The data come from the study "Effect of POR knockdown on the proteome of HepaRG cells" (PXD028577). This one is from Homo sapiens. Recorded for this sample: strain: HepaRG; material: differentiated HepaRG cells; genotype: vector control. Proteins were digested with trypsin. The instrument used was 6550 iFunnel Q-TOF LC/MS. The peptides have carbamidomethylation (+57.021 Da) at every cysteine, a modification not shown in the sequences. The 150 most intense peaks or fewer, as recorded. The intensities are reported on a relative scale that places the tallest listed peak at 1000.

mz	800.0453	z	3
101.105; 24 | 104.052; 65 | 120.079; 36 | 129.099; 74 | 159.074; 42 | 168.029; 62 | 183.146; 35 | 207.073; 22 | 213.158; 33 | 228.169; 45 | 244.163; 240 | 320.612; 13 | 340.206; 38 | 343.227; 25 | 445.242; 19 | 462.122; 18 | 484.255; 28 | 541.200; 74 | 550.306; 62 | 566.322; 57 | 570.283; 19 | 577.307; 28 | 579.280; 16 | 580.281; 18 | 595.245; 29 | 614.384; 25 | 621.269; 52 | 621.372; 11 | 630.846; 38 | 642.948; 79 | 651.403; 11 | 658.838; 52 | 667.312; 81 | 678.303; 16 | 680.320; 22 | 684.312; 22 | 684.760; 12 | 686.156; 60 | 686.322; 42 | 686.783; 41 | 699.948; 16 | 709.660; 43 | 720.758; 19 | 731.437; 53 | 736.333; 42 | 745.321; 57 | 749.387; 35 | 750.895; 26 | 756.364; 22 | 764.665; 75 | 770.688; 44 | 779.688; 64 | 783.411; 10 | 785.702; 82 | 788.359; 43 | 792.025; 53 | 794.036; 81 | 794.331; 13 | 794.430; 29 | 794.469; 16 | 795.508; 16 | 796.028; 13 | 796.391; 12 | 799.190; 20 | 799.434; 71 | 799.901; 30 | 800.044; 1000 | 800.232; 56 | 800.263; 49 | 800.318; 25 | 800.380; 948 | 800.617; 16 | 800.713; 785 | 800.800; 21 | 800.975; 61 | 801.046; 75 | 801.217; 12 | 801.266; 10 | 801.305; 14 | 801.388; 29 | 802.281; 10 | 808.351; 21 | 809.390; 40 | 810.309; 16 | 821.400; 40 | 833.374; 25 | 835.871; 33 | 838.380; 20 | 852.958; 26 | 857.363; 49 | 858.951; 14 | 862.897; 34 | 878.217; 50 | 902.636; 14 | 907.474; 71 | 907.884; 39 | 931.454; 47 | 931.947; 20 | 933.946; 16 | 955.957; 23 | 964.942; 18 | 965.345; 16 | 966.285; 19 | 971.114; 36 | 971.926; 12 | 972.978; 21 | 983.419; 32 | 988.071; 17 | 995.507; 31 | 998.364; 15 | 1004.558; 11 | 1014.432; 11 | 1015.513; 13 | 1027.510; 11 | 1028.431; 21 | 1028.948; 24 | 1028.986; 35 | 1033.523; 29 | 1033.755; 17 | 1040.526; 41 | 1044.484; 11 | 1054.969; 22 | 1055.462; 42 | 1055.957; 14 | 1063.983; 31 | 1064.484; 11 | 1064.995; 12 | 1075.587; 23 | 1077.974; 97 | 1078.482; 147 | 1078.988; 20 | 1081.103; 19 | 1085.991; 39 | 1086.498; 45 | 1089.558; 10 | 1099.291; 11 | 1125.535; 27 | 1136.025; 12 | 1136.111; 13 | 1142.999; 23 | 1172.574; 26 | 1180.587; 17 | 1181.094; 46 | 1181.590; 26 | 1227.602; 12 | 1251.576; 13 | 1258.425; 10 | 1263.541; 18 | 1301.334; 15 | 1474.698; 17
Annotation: -
Rank 1: unassigned